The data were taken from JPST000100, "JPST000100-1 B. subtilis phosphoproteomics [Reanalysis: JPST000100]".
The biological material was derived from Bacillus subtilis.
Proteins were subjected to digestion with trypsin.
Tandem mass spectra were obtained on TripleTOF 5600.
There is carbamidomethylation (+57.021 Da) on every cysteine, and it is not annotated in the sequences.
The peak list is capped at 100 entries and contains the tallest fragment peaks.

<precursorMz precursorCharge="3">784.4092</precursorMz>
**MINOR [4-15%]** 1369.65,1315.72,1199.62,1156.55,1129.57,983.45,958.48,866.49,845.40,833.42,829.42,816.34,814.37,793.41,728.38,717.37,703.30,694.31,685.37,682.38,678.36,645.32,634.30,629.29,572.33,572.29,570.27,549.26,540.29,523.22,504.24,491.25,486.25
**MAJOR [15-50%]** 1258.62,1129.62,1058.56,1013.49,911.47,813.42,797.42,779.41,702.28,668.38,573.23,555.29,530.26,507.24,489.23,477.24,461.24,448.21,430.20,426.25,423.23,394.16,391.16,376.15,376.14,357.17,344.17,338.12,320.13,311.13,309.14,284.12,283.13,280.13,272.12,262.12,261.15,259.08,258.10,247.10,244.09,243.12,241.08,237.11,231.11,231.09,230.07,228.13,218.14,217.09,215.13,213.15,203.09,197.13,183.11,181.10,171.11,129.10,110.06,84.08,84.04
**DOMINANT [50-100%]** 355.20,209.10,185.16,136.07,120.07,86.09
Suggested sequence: VLYTEIFVQEAFNEIEAHAK
Match probability: 90%
Alternatives: none in contention
Formula: C109H163N25O33; Calculated mass: 2350.1845 Da; Error: +9.0 ppm; Share of listed intensity explained: 12%; Backbone bonds with an ion: 9 of 19; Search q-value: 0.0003; Protein match: Probable acyl-CoA dehydrogenase (fadE, O32176)
Peak annotations: 355.20 y3, 426.25 y4, 555.29 y5, 668.38 y6, 797.42 y7, 911.47 y8, 1129.57 y10, 1258.62 y11, 866.49 b7, 779.41 y7-18, 1369.65 y12-17